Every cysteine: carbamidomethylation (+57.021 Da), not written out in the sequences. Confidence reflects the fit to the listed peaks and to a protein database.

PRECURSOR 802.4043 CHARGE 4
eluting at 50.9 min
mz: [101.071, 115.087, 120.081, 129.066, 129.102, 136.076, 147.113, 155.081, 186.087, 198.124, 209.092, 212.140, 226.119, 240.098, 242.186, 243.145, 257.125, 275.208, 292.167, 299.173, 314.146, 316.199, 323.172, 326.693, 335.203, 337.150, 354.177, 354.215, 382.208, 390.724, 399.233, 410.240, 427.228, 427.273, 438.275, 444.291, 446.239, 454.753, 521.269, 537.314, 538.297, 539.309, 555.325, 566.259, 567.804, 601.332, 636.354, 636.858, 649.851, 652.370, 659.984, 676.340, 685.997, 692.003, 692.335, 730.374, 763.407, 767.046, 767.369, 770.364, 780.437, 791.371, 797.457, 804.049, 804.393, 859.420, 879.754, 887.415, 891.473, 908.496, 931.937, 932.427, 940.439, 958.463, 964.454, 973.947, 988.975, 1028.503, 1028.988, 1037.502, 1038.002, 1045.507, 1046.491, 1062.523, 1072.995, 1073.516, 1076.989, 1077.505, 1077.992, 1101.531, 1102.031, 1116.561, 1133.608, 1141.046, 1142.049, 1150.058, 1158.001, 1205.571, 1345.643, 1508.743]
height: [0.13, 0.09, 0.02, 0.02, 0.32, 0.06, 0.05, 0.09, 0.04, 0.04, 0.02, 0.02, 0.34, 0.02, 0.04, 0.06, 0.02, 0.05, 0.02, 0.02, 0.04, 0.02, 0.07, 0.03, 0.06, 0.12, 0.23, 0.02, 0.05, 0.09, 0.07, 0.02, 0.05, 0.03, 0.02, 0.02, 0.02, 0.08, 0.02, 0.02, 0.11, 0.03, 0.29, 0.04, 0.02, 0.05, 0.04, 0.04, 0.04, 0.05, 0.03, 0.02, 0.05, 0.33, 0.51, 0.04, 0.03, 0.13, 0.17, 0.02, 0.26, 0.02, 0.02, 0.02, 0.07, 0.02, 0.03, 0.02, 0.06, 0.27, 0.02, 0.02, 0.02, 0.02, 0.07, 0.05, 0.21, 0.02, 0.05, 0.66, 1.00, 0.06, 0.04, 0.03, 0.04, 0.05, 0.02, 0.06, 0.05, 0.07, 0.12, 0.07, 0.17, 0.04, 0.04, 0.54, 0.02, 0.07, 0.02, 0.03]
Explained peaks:
Q immonium 101.071
internal GA 129.066
y1-H2O 129.102
Y immonium 136.076
y1 147.113
internal PG 155.081
internal GQ 186.087
internal QP-CO 198.124
internal QP 226.119
b2 242.186
internal QQ 257.125
y2 275.208
internal YK 292.167
internal IGQ 299.173
internal GQQ 314.146
internal PPQ 323.172
b6++ 326.693
internal QQP 354.177
b7-NH3++ 382.208
b7++ 390.724
b4-NH3 410.240
internal IGQQ 427.228
b4 427.273
y3 438.275
b8-NH3++ 446.239
b8++ 454.753
b5-H2O 537.314
b5-NH3 538.297
b5 555.325
internal PPQQD 566.259
y4 601.332
b6 652.370
y16+++ 692.003
y16+++ 13C 692.335
y5 730.374
b7-NH3 763.407
y19+++ 767.046
b7 780.437
y6 859.420
b8-NH3 891.473
b8 908.496
y14-NH3++ 931.937
y14++ 940.439
y15++ 988.975
y16-H2O++ 1028.503
y16-NH3++ 1028.988
y16++ 1037.502
y16++ 13C 1038.002
y7 1045.507
y18++ 1101.531
y18++ 13C 1102.031
b11 1133.608
y19-H2O++ 1141.046
y19++ 1150.058
y20-NH3++ 1205.571
y11 1508.743
Peptide call: KIGQQPQQPGAPPQQDYTKAWEEYYKK
Certainty: very strong, 99%
Mods: none
Mass error: +1.5 ppm
Share of listed intensity explained: 80%
Source protein: Far upstream element-binding protein 2 (KHSRP, Q92945)
Protein's organism: Homo sapiens

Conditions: The sample was sourced from Homo sapiens. Conditions of this sample: extract: whole proteome; method: triplex SILAC (light/medium/heavy), basic reversed-phase fractionation, Q Exactive; silac mix: light DMSO, medium lenalidomide 1 uM, heavy lenalidomide 10 uM; fraction: 08. Protease for the digest: trypsin. Spectra were acquired by HCD fragmentation.